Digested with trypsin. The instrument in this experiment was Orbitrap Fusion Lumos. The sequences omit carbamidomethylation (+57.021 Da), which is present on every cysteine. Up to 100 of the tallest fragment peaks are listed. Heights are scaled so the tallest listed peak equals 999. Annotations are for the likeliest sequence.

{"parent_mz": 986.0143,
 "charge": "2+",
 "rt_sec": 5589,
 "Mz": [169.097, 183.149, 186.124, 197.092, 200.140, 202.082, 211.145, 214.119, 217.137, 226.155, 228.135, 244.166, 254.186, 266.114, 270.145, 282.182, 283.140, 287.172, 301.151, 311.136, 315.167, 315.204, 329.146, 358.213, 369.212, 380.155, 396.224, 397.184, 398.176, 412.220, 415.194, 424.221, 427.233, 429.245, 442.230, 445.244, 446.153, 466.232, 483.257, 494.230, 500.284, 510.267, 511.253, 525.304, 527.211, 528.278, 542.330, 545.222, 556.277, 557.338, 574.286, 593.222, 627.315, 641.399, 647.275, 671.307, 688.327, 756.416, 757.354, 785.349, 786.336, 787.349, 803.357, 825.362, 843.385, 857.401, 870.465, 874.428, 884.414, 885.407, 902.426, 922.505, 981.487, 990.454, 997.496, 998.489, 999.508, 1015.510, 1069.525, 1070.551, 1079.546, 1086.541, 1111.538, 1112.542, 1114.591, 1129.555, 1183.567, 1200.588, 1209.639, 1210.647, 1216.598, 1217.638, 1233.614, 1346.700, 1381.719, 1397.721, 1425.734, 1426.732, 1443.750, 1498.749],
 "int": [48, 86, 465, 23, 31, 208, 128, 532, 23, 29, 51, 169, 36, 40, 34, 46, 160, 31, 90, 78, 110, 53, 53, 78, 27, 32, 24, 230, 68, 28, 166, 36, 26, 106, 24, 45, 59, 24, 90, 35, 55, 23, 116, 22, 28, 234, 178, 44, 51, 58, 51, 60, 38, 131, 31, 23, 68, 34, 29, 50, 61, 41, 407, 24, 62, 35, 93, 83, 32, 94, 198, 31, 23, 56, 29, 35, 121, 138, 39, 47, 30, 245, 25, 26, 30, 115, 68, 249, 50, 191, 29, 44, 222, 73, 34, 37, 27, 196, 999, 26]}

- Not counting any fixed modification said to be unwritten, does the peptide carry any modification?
  No, nothing to report.

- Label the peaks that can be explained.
  y2 +PK: 244.166
y3 +A: 315.204
y4 +N: 429.245
y5 +L: 542.330
y6 +V: 641.399
y8 +ND: 870.465
y9 +E: 999.508
y10 +S: 1086.541
y11 +F: 1233.614
y12 +L: 1346.700
y13 +P: 1443.750
b2 +NV: 214.119
b3 +S: 301.151
b4 +N: 415.194
b5 +I: 528.278
y2-18: 226.155
y4-17: 412.220
y5-17: 525.304
y10-17: 1069.525
y13-18: 1425.734
y13-17: 1426.732
b2-17: 197.092
b3-18: 283.140
b4-18: 397.184
b5-18: 510.267
b5-17: 511.253
a2: 186.124
a5: 500.284
internal AP: 169.097
internal IP-28: 183.149
internal NI-28: 200.140
internal SN: 202.082
internal IP: 211.145
internal NI: 228.135
internal SNI: 315.167
internal NDV: 329.146
internal PLF: 358.213
internal LNAP: 396.224
internal NDVL: 442.230
internal PLFS: 445.244
internal SEND: 446.153
internal PLFSE: 574.286
internal PLFSEN: 688.327

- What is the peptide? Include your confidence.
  {"NVSNIPLFSENDVLNAPK": "99%"}